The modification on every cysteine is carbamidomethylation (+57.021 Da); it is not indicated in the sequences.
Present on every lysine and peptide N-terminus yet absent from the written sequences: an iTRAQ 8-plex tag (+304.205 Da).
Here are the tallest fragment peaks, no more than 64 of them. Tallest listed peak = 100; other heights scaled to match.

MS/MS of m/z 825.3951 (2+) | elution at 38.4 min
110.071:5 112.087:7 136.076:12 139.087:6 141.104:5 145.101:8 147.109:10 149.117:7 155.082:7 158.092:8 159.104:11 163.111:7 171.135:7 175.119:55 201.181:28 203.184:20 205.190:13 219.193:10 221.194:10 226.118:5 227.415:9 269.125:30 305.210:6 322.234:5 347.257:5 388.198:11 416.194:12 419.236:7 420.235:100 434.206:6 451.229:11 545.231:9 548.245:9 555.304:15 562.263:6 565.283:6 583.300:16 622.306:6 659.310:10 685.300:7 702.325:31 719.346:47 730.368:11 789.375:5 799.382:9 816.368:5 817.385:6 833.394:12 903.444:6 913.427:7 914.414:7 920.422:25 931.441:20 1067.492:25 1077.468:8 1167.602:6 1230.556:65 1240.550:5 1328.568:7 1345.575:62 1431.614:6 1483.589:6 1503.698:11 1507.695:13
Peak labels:
Imm-R-NH3: 112.087
Imm-Y: 136.076
int(PG): 155.082
y1-NH3: 158.092
y1: 175.119
int(NPG): 269.125
intact tag: 305.210
int(PGNF): 416.194
b1: 420.235
y3-NH3: 434.206
y3: 451.229
int(PGNFE): 545.231
y4-NH3: 548.245
a2: 555.304
y4: 565.283
b2: 583.300
y5: 622.306
y6-NH3: 702.325
y6: 719.346
b3: 730.368
b4-H2O: 799.382
y7-NH3: 816.368
y7: 833.394
b5-H2O: 913.427
b5-NH3: 914.414
y8: 920.422
b5: 931.441
y9: 1067.492
y10: 1230.556
Peptide: DYFSNPGNFER
Assignment confidence: 99%
Mods: only the fixed ones | Formula: C67[13C]7H104N19[15N]O23 | Calculated mass: 1648.7788 Da | Backbone bonds with an ion: 9 of 10 | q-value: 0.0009 | Protein match: RAB11 binding and LisH domain, coiled-coil and HEAT repeat containing (RELCH, A0A8C2QZ89) | Neutral mass: 1648.776 Da | Residues whose order the peaks leave open: F9-E10

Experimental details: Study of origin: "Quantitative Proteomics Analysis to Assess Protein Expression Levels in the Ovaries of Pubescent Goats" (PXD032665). Sample organism: Capra hircus. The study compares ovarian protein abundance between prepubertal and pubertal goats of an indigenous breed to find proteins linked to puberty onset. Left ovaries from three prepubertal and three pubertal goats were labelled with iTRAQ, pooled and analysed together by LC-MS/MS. Ovarian proteins extracted, trypsin digested, iTRAQ labelled and pooled; Easy-nLC 1200 C18 nano-LC (60 min gradient) coupled to Orbitrap Exploris 480, nano-ESI positive, data-dependent acquisition with HCD. Conditions of this sample: strain: Anhui white goat; material: ovary; itraq mix: prepubertal and pubertal ovaries. The digestion used trypsin.